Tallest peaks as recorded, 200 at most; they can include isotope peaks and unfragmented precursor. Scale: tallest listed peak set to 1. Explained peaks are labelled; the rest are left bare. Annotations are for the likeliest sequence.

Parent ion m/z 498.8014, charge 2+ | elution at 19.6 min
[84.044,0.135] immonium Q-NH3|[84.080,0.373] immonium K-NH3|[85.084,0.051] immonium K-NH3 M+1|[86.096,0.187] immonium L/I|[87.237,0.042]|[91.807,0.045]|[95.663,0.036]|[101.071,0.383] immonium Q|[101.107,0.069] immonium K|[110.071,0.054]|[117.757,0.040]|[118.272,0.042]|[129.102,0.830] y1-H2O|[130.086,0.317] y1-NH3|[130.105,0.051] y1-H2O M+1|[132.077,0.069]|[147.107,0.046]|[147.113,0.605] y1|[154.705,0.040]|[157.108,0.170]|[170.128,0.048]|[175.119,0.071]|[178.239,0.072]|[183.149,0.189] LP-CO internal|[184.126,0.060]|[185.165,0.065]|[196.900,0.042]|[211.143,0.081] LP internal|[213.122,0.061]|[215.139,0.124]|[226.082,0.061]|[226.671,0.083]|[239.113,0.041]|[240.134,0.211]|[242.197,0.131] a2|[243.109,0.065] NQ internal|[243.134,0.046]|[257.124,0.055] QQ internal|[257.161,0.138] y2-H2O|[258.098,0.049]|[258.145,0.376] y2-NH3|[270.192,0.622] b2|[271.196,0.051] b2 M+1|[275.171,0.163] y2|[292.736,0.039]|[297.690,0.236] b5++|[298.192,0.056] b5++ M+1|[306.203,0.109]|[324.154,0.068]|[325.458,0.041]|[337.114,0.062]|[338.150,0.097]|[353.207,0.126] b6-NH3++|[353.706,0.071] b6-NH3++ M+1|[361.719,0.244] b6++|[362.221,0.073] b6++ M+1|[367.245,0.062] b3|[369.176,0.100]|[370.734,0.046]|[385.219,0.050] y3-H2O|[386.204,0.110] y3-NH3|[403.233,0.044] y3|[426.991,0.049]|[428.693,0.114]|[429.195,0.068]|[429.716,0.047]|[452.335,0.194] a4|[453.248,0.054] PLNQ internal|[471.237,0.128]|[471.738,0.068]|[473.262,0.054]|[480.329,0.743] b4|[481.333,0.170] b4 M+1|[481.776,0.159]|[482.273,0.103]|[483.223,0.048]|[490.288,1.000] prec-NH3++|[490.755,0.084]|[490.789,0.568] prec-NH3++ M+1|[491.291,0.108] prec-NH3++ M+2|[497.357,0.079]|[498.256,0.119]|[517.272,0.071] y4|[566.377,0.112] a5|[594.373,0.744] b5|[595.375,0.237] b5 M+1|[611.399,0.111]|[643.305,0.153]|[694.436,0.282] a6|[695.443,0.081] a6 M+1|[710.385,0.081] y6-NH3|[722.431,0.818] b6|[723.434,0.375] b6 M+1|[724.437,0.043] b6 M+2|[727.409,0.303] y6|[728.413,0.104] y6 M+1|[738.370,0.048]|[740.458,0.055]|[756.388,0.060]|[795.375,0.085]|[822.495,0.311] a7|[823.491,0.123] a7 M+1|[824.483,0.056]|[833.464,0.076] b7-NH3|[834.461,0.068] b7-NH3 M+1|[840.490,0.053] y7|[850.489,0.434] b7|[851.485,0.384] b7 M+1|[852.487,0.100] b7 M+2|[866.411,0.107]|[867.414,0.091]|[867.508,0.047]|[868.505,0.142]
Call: RLPLNQQK (99%)
Modifications: none
Molecular formula: C43H77N15O12
Theoretical neutral mass: 995.5876 Da
Explained intensity: 76%
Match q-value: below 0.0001
Neutral mass: 995.588 Da

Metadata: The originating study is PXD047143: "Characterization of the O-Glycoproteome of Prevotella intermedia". organism=Prevotella intermedia ATCC 25611 = DSM 20706. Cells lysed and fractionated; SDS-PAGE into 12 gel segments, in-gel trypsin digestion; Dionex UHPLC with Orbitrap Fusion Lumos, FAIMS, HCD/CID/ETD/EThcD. Sample details: strain: ATCC 25611. The peptides come from proteins digested with trypsin. Mass spectrometer: Orbitrap Fusion Lumos.